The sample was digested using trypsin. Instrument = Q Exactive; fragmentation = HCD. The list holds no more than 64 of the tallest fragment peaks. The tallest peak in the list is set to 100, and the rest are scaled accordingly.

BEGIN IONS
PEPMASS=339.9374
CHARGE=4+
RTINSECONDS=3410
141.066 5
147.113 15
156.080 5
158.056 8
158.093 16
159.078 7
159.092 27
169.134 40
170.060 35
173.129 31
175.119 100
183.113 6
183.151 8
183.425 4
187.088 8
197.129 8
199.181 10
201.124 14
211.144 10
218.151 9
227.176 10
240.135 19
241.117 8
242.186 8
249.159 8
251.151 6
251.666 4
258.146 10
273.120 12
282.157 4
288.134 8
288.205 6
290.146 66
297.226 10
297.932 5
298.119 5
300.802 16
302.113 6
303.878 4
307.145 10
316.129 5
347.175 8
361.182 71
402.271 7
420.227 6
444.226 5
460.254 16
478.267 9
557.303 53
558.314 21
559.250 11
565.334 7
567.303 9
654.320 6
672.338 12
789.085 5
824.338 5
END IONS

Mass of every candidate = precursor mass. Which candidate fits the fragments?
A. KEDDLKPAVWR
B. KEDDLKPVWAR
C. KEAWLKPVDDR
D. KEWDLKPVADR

D

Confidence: 0.99
Explained peaks:
y1	175.119
y2	290.146
y3	361.182
y4	460.254
y5	557.303
b2	258.146
b3	444.226
b4	559.250
b5	672.338
y1-17	158.093
y2-17	273.120
b2-18	240.135
b2-17	241.117
b5-18	654.320
int PV-28	169.134
int PV	197.129
int LK	242.186
int EW-28	288.134
int EW-18	298.119
int WD	302.113
int EW	316.129
immonium W	159.092